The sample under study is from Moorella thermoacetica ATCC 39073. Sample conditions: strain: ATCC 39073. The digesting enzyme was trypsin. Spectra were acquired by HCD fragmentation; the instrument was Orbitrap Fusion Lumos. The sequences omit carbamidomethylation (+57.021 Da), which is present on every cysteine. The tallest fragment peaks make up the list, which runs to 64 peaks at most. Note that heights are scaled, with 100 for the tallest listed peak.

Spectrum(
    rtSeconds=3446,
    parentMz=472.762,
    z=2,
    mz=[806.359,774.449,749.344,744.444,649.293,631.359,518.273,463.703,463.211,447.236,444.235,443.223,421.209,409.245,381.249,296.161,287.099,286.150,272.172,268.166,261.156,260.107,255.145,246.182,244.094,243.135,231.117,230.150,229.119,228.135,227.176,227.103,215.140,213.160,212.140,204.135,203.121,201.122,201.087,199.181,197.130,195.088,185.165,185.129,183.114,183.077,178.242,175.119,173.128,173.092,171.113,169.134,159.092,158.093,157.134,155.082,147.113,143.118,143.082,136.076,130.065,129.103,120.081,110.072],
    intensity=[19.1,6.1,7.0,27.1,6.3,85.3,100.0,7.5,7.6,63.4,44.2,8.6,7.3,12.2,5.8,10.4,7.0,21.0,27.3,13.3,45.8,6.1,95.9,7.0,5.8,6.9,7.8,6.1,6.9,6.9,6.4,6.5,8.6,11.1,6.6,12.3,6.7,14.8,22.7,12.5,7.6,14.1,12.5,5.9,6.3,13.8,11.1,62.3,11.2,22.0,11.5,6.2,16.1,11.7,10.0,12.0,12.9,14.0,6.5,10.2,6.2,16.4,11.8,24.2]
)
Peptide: EAILAWGGK [moderate]; EALLAWGGK [very weak]
These differ only by I and L, which have the same mass.
Measured neutral mass: 943.509 Da
Ions assigned (best match):
m/z 147.113: y1 +K
m/z 204.135: y2 +G
m/z 261.156: y3 +G
m/z 447.236: y4 +W
m/z 518.273: y5 +A
m/z 631.359: y6 +L
m/z 744.444: y7 +I
m/z 201.087: b2 +EA
m/z 129.103: y1-H2O
m/z 183.077: b2-H2O
m/z 296.161: b3-H2O
m/z 409.245: b4-H2O
m/z 173.092: a2
m/z 159.092: Imm-W